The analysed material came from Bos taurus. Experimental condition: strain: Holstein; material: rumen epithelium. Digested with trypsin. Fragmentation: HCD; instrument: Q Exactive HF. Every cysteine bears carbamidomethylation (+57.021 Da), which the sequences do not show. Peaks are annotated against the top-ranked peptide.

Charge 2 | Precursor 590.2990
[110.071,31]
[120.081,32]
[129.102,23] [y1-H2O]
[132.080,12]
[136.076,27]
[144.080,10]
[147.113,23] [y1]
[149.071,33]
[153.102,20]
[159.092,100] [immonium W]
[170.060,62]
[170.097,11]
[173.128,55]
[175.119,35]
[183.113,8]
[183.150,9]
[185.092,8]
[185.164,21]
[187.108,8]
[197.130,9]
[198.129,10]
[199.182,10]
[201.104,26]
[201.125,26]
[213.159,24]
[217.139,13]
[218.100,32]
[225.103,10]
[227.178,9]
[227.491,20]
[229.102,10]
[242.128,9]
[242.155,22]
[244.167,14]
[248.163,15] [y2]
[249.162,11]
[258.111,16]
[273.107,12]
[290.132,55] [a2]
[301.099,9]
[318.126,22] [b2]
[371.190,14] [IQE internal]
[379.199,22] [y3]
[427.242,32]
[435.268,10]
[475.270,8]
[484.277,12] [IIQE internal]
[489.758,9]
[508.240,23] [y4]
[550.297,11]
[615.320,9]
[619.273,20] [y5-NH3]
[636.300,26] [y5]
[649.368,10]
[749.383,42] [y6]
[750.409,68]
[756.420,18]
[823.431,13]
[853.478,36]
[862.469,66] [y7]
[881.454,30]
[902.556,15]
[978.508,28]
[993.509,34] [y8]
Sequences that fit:
1. WMIIQEMTK [99%]
Monoisotopic mass: 1178.5828 Da
Share of listed intensity explained: 34%
Observed mass: 1178.583 Da
Another precursor seems to contribute: SIPMTVDFIR [z=2] - 175.119: y1 | 435.268: y3 | 550.297: y4 | 649.368: y5 | 750.409: y6 | 881.454: y7 | 978.508: y8